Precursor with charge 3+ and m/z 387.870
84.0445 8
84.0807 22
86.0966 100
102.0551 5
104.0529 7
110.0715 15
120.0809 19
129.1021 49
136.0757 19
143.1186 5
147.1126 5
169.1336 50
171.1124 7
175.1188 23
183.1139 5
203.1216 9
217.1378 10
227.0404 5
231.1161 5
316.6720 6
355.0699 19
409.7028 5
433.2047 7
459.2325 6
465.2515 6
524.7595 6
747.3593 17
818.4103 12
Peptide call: LMVADAKEER (prob. 99%)
Modifications: none
Backbone bonds with an ion: 7 of 9
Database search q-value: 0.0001
Protein: Enoyl reductase (ER) domain-containing protein (CELE_ZK829.7, Q23624)
Residues: 198-207
Species: Caenorhabditis elegans
Marked peaks:
y1+ 175.1188
y3+ 433.2047
y5++ 316.6720
y6+ 747.3593
y7+ 818.4103
y7++ 409.7028
y8++ 459.2325
y9++ 524.7595
a2+ 217.1378
int. VA-CO 143.1186
int. VA 171.1124
int. MV-CO 203.1216
int. MV 231.1161
imm E-H2O 84.0445
imm K-NH3 84.0807
imm L/I 86.0966
imm E 102.0551
imm M 104.0529

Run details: Organism of origin: Caenorhabditis elegans. Proteins were digested with trypsin. Note that the data were acquired on Q Exactive HF with HCD fragmentation.